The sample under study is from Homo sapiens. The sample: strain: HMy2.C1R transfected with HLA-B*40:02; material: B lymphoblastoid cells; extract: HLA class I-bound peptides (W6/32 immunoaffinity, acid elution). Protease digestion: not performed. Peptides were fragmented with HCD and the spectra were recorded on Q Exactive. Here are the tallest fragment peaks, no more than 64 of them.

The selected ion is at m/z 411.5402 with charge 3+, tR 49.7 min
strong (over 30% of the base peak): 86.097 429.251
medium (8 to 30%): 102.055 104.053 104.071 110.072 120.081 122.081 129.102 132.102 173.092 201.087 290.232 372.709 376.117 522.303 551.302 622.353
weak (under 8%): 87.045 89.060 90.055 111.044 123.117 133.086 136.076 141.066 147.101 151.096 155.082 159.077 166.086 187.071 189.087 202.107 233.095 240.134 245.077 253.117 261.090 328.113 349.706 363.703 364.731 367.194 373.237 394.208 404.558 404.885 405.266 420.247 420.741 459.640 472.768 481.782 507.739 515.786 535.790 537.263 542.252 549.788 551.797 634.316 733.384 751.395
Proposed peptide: MEDPRRAASSL
ID confidence: 90%
Close rivals: -
Modified residues: none
Intensity explained: 41%
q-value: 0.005
Protein: POU domain class 2-associating factor 1 (POU2AF1, Q16633)
Organism: Homo sapiens
Residues whose order the peaks leave open: M1-E2, P4-S9
Identified fragments:
imm. L/I: 86.097
imm. E: 102.055
imm. M: 104.053
y(1): 132.102
a(2): 233.095
b(2): 261.090
b(3): 376.117
y(8)-H2O^2: 420.247
y(8)-NH3^2: 420.741
y(8)^2: 429.251
b(9)^2: 507.739
b(10)-H2O^2: 542.252